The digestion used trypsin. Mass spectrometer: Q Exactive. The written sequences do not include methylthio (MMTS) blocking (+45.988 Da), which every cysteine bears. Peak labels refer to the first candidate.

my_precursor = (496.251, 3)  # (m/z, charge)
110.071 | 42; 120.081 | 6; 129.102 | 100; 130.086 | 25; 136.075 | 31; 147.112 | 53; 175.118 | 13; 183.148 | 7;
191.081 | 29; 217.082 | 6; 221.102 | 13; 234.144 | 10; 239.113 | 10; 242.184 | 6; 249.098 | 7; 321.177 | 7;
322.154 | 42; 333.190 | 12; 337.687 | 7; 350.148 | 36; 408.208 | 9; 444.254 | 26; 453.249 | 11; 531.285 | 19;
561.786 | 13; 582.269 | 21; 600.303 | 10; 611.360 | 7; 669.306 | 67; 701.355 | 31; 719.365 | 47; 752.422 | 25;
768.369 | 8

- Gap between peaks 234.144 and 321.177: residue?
  Taking the difference yields 87.033, in agreement with serine (S), residue mass 87.032.

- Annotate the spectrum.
  147.112 (y1 +K); 234.144 (y2 +S); 321.177 (y3 +S); 408.208 (y4 +S); 582.269 (y6 +SS); 669.306 (y7 +S); 768.369 (y8 +V); 444.254 (b4); 531.285 (b5 +S); 719.365 (b7 +ST); 129.102 (y1-H2O); 130.086 (y1-NH3); 600.303 (b6-H2O); 701.355 (b7-H2O)

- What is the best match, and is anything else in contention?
  1. RSSISSTVSSSSSSK | 99%

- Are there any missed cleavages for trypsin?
  n = 1; after R1.

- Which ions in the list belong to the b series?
  b4, b5 and b7.